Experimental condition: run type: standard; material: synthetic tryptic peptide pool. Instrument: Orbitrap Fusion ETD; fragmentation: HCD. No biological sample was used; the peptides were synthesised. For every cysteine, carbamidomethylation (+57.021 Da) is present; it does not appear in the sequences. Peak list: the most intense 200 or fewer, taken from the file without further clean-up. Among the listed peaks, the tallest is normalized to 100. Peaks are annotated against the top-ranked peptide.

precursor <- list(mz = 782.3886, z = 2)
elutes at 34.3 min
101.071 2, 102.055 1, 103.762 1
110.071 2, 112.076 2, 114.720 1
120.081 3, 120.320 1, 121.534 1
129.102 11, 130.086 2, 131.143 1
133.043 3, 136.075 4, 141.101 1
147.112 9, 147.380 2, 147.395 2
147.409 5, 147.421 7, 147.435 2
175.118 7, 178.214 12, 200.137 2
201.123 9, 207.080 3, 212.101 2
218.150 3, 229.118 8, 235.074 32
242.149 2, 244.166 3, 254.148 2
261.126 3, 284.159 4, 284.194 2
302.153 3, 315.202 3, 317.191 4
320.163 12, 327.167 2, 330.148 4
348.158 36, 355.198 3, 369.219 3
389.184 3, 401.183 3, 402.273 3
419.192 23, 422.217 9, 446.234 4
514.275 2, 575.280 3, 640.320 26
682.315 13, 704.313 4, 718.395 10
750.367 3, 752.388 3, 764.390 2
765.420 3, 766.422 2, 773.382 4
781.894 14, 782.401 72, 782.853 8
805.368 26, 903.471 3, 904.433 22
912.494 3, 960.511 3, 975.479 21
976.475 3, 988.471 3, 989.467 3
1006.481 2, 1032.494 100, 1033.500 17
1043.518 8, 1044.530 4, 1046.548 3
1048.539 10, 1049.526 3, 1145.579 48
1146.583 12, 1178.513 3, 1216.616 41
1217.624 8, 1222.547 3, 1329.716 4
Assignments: 1032.494 is y10+, 1145.579 is y11+, 1216.616 is y12+, 348.158 is b3+, 235.074 is b2+, 805.368 is y7+, 419.192 is b4+, 904.433 is y8+, 975.479 is y9+, 1033.500 is y10+ iso1, 1146.583 is y11+ iso1, 320.163 is a3+, 201.123 is internal SL, 1217.624 is y12+ iso1, 175.118 is y1+, 284.159 is b3-CH4SO+, 704.313 is y6+, 1329.716 is y13+, 330.148 is b3-H2O+, 773.382 is precursor-H2O++, 317.191 is y3+, 446.234 is y4+, 575.280 is y5+, 401.183 is b4-H2O+, 976.475 is y9+ iso1, 207.080 is a2+, 355.198 is b4-CH4SO+, 514.275 is b5-H2O+, 242.149 is internal ALG, 102.055 is imm(E)
Proposed peptide: M(ox)SLALGAVTEEEAAR [99%]
Mods: oxidation on M1
Calculated monoisotopic mass: 1562.7610 Da
Error: +1.0 ppm
Bonds covered: 12 of 14
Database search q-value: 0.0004
Observed mass: 1562.763 Da
Peptide ends: one end was not made by the enzyme
Order not shown by the fragments: M1-S2